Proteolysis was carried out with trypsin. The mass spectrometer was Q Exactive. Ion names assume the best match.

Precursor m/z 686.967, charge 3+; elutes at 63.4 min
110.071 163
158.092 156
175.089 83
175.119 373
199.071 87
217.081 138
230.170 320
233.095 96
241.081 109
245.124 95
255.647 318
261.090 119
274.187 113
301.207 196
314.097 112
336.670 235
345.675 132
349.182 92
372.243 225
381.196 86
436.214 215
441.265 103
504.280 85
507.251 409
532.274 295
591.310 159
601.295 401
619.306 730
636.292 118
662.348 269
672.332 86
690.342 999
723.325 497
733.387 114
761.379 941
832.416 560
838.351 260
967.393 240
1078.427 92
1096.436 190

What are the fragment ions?
  175.119 y1+
  349.182 y3+
  436.214 y4+
  507.251 y5+
  636.292 y6+
  723.325 y7+
  838.351 y8+
  967.393 y9+
  1096.436 y10+
  301.207 b1+
  372.243 b2+
  532.274 b3+
  619.306 b4+
  690.342 b5+
  761.379 b6+
  832.416 b7+
  158.092 y1-NH3+
  245.124 y2-NH3+
  1078.427 y10-H2O+
  601.295 b4-H2O+
  672.332 b5-H2O+
  504.280 a3+
  591.310 a4+
  662.348 a5+
  733.387 a6+
  199.071 int. SE-H2O
  217.081 int. SE
  233.095 int. ME-CO
  261.090 int. ME
  230.170 intact tag

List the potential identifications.
1. [TMT6plex]-AAC[Carbamidomethyl]SAAAMEEDSEASSSR	0.99

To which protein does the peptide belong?
Ubiquitin-protein ligase E3A (UBE3A, Q05086), residues 196 to 213.